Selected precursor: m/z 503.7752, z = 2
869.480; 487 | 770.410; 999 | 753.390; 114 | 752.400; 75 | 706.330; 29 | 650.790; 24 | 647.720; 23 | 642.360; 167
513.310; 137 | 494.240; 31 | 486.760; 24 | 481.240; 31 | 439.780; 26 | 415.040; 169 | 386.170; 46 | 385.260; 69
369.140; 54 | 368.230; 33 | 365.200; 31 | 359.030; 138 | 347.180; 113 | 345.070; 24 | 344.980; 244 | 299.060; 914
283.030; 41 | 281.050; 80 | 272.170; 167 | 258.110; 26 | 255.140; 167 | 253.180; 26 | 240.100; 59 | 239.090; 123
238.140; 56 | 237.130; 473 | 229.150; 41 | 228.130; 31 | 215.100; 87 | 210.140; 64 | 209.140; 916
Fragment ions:
- y2, 272.170
- y3, 385.260
- y4, 513.310
- y5, 642.360
- y6, 770.410
- y7, 869.480
- b2, 237.130
- b3, 365.200
- b4, 494.240
- y3-NH3, 368.230
- y6-H2O, 752.400
- y6-NH3, 753.390
- b3-H2O, 347.180
- a2, 209.140
First choice: HVQEQLPR
Assignment confidence: 99%
Lower-ranked matches: none
Calculated mass: 1005.5356 Da
Backbone bonds with an ion: 6 of 7
Source protein: 2-hydroxyacyl-CoA lyase 1 (Hacl1, Q8CHM7)
Position in protein: 386-393
Protein's organism: Rattus norvegicus
Measured neutral mass: 1005.536 Da
Order taken from the database: P7-R8

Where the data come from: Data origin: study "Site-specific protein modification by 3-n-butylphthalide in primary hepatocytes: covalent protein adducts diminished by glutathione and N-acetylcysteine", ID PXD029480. In terms of species, the sample is from Rattus norvegicus. The sample was digested using trypsin. Recorded on Q Exactive HF-X.